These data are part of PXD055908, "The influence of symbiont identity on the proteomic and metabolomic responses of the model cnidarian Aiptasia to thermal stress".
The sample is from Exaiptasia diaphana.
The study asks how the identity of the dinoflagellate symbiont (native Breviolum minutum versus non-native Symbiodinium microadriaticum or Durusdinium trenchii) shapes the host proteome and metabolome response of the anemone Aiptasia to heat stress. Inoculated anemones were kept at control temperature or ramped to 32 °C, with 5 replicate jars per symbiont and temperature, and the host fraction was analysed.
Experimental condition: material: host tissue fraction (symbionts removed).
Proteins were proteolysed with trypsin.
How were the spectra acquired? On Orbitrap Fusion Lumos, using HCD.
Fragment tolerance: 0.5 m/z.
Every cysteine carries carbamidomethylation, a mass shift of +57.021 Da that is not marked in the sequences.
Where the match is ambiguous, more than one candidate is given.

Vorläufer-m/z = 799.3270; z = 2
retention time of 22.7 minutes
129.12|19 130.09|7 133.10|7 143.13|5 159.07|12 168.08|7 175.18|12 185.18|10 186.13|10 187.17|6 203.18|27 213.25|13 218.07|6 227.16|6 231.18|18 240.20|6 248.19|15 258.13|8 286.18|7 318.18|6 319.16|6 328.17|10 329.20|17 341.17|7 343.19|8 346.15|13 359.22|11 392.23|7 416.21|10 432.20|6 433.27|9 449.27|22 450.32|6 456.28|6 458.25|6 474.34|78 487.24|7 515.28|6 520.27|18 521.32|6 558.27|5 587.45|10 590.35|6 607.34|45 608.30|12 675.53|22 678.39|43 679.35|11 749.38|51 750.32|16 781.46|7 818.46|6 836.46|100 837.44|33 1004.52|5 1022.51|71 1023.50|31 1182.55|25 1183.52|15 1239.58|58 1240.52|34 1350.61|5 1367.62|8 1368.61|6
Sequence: TEQGCWSAASAGGCR (99%)
Modified residues: only the fixed ones
Elemental formula: C62H96N22O24S2
Explained intensity: 72%
Bond coverage: 12 of 14
Measured neutral mass: 1596.639 Da
Residues whose order the peaks leave open: T1-E2, G13-C14
Peak identities: 159.07 imm W | 175.18 y1+ | 203.18 a2+ | 213.25 b2-H2O+ | 231.18 b2+ | 318.18 y2-NH3+ | 341.17 b3-H2O+ | 359.22 b3+ | 392.23 y3+ | 416.21 b4+ | 432.20 y4-NH3+ | 449.27 y4+ | 450.32 y4+ 13C | 520.27 y5+ | 521.32 y5+ 13C | 558.27 b5-H2O+ | 590.35 y6-NH3+ | 607.34 y6+ | 608.30 y6+ 13C | 675.53 y13-H2O++ | 678.39 y7+ | 679.35 y7+ 13C | 749.38 y8+ | 750.32 y8+ 13C | 818.46 y9-H2O+ | 836.46 y9+ | 837.44 y9+ 13C | 1004.52 y10-H2O+ | 1022.51 y10+ | 1023.50 y10+ 13C | 1182.55 y11+ | 1183.52 y11+ 13C | 1239.58 y12+ | 1240.52 y12+ 13C | 1350.61 y13-NH3+ | 1367.62 y13+ | 1368.61 y13+ 13C